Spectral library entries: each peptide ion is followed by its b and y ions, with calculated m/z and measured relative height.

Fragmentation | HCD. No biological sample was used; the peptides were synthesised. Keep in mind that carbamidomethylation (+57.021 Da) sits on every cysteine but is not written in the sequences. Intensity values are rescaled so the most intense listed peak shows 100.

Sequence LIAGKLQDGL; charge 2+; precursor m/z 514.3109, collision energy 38
132.102 | 100 <y(1)>
189.123 | 12 <y(2)>
227.175 | 56 <b(2)>
401.227 | 12 <y(8)(2+)>
432.209 | 21 <y(4)>
483.329 | 11 <b(5)>
673.388 | 19 <y(6)>
730.409 | 28 <y(7)>
801.446 | 88 <y(8)>
914.531 | 12 <y(9)>

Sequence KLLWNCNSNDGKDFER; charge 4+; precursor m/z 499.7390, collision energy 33
175.119 | 79 <y(1)>
226.119 | 6 <y(3)(2+)>
242.186 | 14 <b(2)>
271.178 | 11 <b(4)(2+)>
304.162 | 17 <y(2)>
328.200 | 5 <b(5)(2+)>
347.680 | 8 <y(5)(2+)>
355.270 | 63 <b(3)>
376.190 | 43 <y(6)(2+)>
433.704 | 31 <y(7)(2+)>
451.230 | 51 <y(3)>
490.725 | 34 <y(8)(2+)>
534.241 | 87 <y(9)(2+)>
541.350 | 20 <b(4)>
566.257 | 100 <y(4)>
591.263 | 45 <y(10)(2+)>
655.393 | 11 <b(5)>
671.278 | 23 <y(11)(2+)>
694.352 | 9 <y(5)>
728.299 | 10 <y(12)(2+)>
751.373 | 32 <y(6)>
815.423 | 4 <b(6)>
866.400 | 19 <y(7)>
980.443 | 6 <y(8)>
1067.475 | 6 <y(9)>

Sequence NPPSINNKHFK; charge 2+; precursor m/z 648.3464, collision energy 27
147.113 | 5 <y(1)>
212.103 | 16 <b(2)>
294.181 | 11 <y(2)>
309.156 | 5 <b(3)>
431.240 | 8 <y(3)>
501.759 | 2 <b(9)(2+)>
542.799 | 46 <y(9)(2+)>
575.294 | 9 <b(10)(2+)>
591.325 | 100 <y(10)(2+)>
673.378 | 2 <y(5)>
787.421 | 6 <y(6)>
900.505 | 3 <y(7)>
987.537 | 9 <y(8)>
1084.590 | 53 <y(9)>

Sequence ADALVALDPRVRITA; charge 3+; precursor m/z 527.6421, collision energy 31
187.071 | 12 <b(2)>
191.103 | 1 <y(2)>
258.108 | 23 <b(3)>
358.232 | 1 <y(6)(2+)>
371.193 | 7 <b(4)>
406.759 | 100 <y(7)(2+)>
470.261 | 2 <b(5)>
520.814 | 4 <y(9)(2+)>
541.298 | 1 <b(6)>
556.333 | 34 <y(10)(2+)>
605.867 | 69 <y(11)(2+)>
662.409 | 26 <y(12)(2+)>
697.928 | 26 <y(13)(2+)>
746.436 | 1 <b(14)(2+)>
755.441 | 8 <y(14)(2+)>
812.510 | 1 <y(7)>

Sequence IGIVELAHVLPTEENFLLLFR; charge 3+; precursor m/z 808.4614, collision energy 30
171.113 | 31 <b(2)>
175.119 | 23 <y(1)>
284.197 | 60 <b(3)>
322.187 | 37 <y(2)>
417.248 | 16 <b(8)(2+)>
435.271 | 48 <y(3)>
512.308 | 26 <b(5)>
548.355 | 56 <y(4)>
661.440 | 59 <y(5)>
689.872 | 54 <y(11)(2+)>
833.488 | 40 <b(8)>
864.478 | 20 <y(14)(2+)>
881.972 | 22 <b(16)(2+)>
922.551 | 52 <y(7)>
932.556 | 79 <b(9)>
1045.641 | 100 <b(10)>
1051.594 | 38 <y(8)>
1051.598 | 38 <b(19)(2+)>
1070.594 | 25 <y(18)(2+)>
1155.646 | 19 <y(20)(2+)>
1378.737 | 75 <y(11)>

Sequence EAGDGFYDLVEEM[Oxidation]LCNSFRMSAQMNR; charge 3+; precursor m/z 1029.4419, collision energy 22
175.119 | 4 <y(1)>
373.135 | 9 <b(4)>
497.239 | 4 <y(8)(2+)>
577.225 | 13 <b(6)>
671.311 | 8 <y(11)(2+)>
740.289 | 7 <b(7)>
751.326 | 13 <y(12)(2+)>
807.869 | 10 <y(13)(2+)>
881.386 | 10 <y(14)(2+)>
945.908 | 26 <y(15)(2+)>
968.400 | 6 <b(9)>
1010.429 | 100 <y(16)(2+)>
1059.963 | 55 <y(17)(2+)>
1067.468 | 8 <b(10)>
1116.505 | 24 <y(18)(2+)>
1174.019 | 55 <y(19)(2+)>
1255.550 | 72 <y(20)(2+)>
1329.084 | 9 <y(21)(2+)>
1357.595 | 25 <y(22)(2+)>

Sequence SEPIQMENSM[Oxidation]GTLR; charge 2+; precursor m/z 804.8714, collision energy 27
175.119 | 7 <y(1)>
314.135 | 7 <b(3)>
446.272 | 4 <y(4)>
591.766 | 6 <y(10)(2+)>
680.340 | 5 <y(6)>
696.834 | 100 <y(12)(2+)>
794.383 | 7 <y(7)>
923.425 | 11 <y(8)>
1054.466 | 22 <y(9)>
1182.524 | 17 <y(10)>

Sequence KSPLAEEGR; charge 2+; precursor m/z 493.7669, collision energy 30
175.119 | 4 <y(1)>
216.134 | 17 <b(2)>
232.140 | 8 <y(2)>
361.183 | 6 <y(3)>
386.203 | 78 <y(7)(2+)>
429.719 | 13 <y(8)(2+)>
490.226 | 8 <y(4)>
561.263 | 39 <y(5)>
674.347 | 16 <y(6)>
755.393 | 3 <b(7)>
771.400 | 100 <y(7)>
858.432 | 52 <y(8)>

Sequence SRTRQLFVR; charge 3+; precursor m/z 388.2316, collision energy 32
175.119 | 100 <y(1)>
251.148 | 16 <b(4)(2+)>
274.187 | 14 <y(2)>
315.178 | 5 <b(5)(2+)>
371.720 | 8 <b(6)(2+)>
421.256 | 31 <y(3)>
445.254 | 16 <b(7)(2+)>
460.277 | 25 <y(7)(2+)>
494.788 | 5 <b(8)(2+)>
501.289 | 5 <b(4)>
534.340 | 13 <y(4)>
662.398 | 7 <y(5)>

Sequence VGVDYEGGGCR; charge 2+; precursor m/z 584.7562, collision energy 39
157.097 | 39 <b(2)>
175.119 | 18 <y(1)>
256.166 | 5 <b(3)>
371.193 | 10 <b(4)>
392.171 | 4 <y(3)>
449.193 | 9 <y(4)>
506.214 | 100 <y(5)>
635.257 | 64 <y(6)>
798.320 | 82 <y(7)>
913.347 | 90 <y(8)>
1012.415 | 10 <y(9)>
1069.437 | 42 <y(10)>

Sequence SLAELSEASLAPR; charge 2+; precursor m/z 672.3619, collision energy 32
175.119 | 5 <y(1)>
201.123 | 56 <b(2)>
272.160 | 39 <b(3)>
343.209 | 23 <y(3)>
401.203 | 27 <b(4)>
415.722 | 1 <y(8)(2+)>
456.293 | 9 <y(4)>
472.264 | 1 <y(9)(2+)>
514.287 | 4 <b(5)>
536.785 | 1 <y(10)(2+)>
543.325 | 24 <y(5)>
572.304 | 1 <y(11)(2+)>
601.319 | 2 <b(6)>
614.362 | 38 <y(6)>
730.362 | 1 <b(7)>
743.405 | 30 <y(7)>
801.399 | 1 <b(8)>
830.437 | 100 <y(8)>
888.431 | 1 <b(9)>
943.521 | 49 <y(9)>
1072.552 | 27 <b(11)>
1072.563 | 27 <y(10)>
1143.600 | 32 <y(11)>